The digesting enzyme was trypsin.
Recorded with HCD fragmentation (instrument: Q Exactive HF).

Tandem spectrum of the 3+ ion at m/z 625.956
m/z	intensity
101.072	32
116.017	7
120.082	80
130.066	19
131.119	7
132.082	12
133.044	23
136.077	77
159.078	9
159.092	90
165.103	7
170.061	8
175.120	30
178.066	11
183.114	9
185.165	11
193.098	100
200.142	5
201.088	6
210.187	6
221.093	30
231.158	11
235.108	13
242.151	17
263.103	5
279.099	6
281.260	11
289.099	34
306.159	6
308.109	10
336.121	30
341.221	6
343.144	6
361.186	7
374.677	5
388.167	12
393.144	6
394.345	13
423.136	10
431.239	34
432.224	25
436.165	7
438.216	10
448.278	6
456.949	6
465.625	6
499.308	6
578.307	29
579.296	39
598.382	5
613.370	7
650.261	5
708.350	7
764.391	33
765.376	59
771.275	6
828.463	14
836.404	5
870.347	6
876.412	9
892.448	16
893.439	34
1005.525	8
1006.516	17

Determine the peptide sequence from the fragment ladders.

Neutral precursor mass: 1874.846 Da, from m/z 625.956 at charge 3+.

Here is the y series, read from the C-terminus and starting from water plus a proton (19.018):
y1 175.120: +156.102 = R
y2 361.186: +186.066 = E(+57.02)
y3 432.224: +71.038 = A
y4 579.296: +147.072 = F
y5 765.376: +186.080 = W
y6 893.439: +128.063 = Q
y7 1006.516: +113.077 = L/I
From the end of the y ladder to the whole peptide (MH+): 869.34 = an open gap

The b ladder begins at 1.007 (a proton) and is read from the N-terminus:
b2 221.093: +220.086 = tentatively G + Y, order unknown
b3 336.121: +115.028 = D
b ion 771.275: +435.154 = an open gap
b ion 870.347: +99.072 = V

Together the steps give (220.086 Da)D(435.154 Da)VLQWFAE[+57.0215]R, with each open stretch written as its mass. Read L as L or I.

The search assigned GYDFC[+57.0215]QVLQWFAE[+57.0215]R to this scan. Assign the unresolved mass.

220.086: GY, 220.085 by calculation
435.154: FC[+57.0215]Q, 435.158 by calculation
Its calculated mass is 1874.841 Da, and the precursor gives 1874.846.

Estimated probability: 0.90
Identified fragments:
101.072,imm Q
120.082,imm F
133.044,imm C(cam)
136.077,imm Y
159.092,imm W
175.120,y1
193.098,a2
221.093,b2
235.108,int. DF-CO
242.151,int. LQ
263.103,int. DF
279.099,int. YD
289.099,int. C[+57.0215]Q
308.109,int. FC[+57.0215]
336.121,b3
341.221,int. QVL
361.186,y2
374.677,y5-NH3++
388.167,int. C[+57.0215]QV
423.136,int. DFC[+57.0215]
432.224,y3
436.165,int. FC[+57.0215]Q
438.216,y6-H2O++
579.296,y4
765.376,y5
771.275,b6
870.347,b7
876.412,y6-NH3
893.439,y6
1006.516,y7